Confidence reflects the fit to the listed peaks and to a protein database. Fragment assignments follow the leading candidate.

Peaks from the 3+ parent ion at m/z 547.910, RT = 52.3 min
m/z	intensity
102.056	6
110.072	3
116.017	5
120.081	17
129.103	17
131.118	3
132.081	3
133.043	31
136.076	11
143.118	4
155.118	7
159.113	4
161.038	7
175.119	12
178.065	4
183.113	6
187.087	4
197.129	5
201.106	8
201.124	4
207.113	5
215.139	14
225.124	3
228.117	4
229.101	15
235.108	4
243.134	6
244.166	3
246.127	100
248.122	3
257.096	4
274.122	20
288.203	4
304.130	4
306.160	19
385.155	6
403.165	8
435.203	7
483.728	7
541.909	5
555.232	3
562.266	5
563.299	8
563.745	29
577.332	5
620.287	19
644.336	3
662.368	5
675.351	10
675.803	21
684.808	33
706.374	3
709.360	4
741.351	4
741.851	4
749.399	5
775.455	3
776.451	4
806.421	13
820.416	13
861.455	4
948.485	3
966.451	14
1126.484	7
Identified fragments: y1 175.119, y2 306.160, y3 435.203, y4 563.299, y5 662.368, y6 749.399, y7 806.421, y8 966.451, y8^2+ 483.728, y9 1126.484, y9^2+ 563.745, y10^2+ 620.287, y11^2+ 684.808, y12^2+ 741.351, b2 274.122, b3 403.165, y9-NH3^2+ 555.232, y11-H2O^2+ 675.803, b3-H2O 385.155, a1 133.043, a2 246.127, prec-H2O^3+ 541.909, int. IE-CO 215.139, int. IE-H2O 225.124, int. IE 243.134, imm. E 102.056, y12^2+ iso1 741.851
Rank 1: C[Carbamidomethyl]IELC[Carbamidomethyl]C[Carbamidomethyl]GSVKEMR
Certainty: 99%
PTMs: carbamidomethylation on C1, carbamidomethylation on C5 and carbamidomethylation on C6
Bonds covered: 12 of 12
Protein match: Sodium/potassium-transporting ATPase subunit alpha-1 (ATP1A1, P05023)
Location: 459-471
Species: Homo sapiens
Neutral mass: 1640.708 Da
Order not shown by the fragments: none
Probable co-eluting peptide: FSSVLASC[Carbamidomethyl]PK (2+), giving b2 235.108, y2 244.166, y5 562.266, y6 675.351, y8 861.455, y9 948.485

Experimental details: Organism: Homo sapiens. Digestion was done with trypsin. The peptide ions were fragmented by HCD.